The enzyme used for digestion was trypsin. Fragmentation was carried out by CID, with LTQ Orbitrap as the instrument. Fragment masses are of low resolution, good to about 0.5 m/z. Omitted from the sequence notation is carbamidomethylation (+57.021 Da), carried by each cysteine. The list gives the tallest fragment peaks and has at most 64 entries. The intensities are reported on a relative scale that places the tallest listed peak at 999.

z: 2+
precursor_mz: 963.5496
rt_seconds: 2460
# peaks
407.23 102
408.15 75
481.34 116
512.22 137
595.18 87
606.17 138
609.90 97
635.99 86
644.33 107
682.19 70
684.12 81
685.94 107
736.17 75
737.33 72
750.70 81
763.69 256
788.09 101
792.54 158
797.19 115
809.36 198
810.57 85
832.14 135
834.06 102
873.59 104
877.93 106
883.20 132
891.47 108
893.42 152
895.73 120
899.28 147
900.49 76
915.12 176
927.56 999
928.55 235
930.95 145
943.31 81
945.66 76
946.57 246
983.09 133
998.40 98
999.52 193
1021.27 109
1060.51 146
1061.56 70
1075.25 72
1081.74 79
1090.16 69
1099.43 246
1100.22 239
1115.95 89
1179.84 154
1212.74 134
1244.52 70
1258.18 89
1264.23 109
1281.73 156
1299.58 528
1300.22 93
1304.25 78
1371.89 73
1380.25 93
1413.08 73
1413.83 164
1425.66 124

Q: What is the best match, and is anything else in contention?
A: NIDGNLSITAPSVTAIVLK [high]

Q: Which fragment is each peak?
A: 644.33: y6 | 927.56: y9 | 998.40: y10 | 1099.43: y11 | 1212.74: y12 | 1299.58: y13 | 1413.08: y14 | 792.54: y16++ | 999.52: b10 | 1081.74: y11-H2O | 1281.73: y13-H2O | 809.36: b8-H2O

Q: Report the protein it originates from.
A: Endo-1,4-beta-xylanase A (xynA1_11, A0A136WAY2, Anaerotignum neopropionicum), residues 488 to 506.

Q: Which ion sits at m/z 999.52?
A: At m/z 999.52 the ion is b10, which denotes the first 10 residues (NIDGNLSITA), charge 1+.

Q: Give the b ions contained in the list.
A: b10.